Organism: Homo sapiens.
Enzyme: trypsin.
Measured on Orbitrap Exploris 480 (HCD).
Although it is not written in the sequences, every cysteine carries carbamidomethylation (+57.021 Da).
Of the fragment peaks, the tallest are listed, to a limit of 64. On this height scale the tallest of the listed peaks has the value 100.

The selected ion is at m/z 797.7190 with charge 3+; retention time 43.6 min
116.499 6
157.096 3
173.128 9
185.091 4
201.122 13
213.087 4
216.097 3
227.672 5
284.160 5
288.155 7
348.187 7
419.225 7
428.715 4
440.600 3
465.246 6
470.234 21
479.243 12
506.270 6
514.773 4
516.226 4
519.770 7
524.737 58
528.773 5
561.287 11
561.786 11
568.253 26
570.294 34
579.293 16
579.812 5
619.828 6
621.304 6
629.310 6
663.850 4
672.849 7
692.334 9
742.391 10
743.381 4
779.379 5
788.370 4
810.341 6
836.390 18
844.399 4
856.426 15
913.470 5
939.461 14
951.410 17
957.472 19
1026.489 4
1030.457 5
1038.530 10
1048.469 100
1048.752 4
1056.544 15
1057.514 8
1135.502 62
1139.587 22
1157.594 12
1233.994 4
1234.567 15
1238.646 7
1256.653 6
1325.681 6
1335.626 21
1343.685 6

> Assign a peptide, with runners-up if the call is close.
1. IGHTGYLNTVTVSPDGSLCASGGK - very high, 99%

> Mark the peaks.
1048.469 -> y11; 1135.502 -> y12; 524.737 -> y11(2+); 570.294 -> b11-H2O(2+); 568.253 -> y12(2+); 1139.587 -> b11-H2O; 470.234 -> b9-H2O(2+); 1335.626 -> y14; 957.472 -> b9; 836.390 -> y9; 951.410 -> y10; 579.293 -> b11(2+); 1056.544 -> b10; 856.426 -> b8; 1234.567 -> y13; 939.461 -> b9-H2O; 201.122 -> internal TV; 1157.594 -> b11; 479.243 -> b9(2+); 742.391 -> b7; 1038.530 -> b10-H2O; 692.334 -> y7; 173.128 -> internal TV-CO; 1057.514 -> b21-NH3(2+); 519.770 -> b10-H2O(2+); 288.155 -> internal TVS; 348.187 -> y4; 1238.646 -> b12-H2O; 419.225 -> y5; 1325.681 -> b13-H2O; 629.310 -> b6; 1256.653 -> b12; 1343.685 -> b13; 619.828 -> b12-H2O(2+); 779.379 -> y8; 1030.457 -> y11-H2O; 528.773 -> b10(2+); 284.160 -> internal VSP; 428.715 -> b8(2+); 213.087 -> internal PD; 185.091 -> internal SP; 663.850 -> b13-NH3(2+); 516.226 -> y11-NH3(2+); 157.096 -> internal SP-CO; 216.097 -> internal NT

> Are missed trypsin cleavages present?
Zero missed sites.

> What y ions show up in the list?
y4, y5, y7, y8, y9, y10, y11, y12, y13 and y14.

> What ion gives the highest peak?
At m/z 1048.469: y11, corresponding to the last 11 residues (PDGSLCASGGK), charge 1+.

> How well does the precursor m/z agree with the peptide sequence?
The error is -7.7 ppm, given a calculated m/z of 797.7252.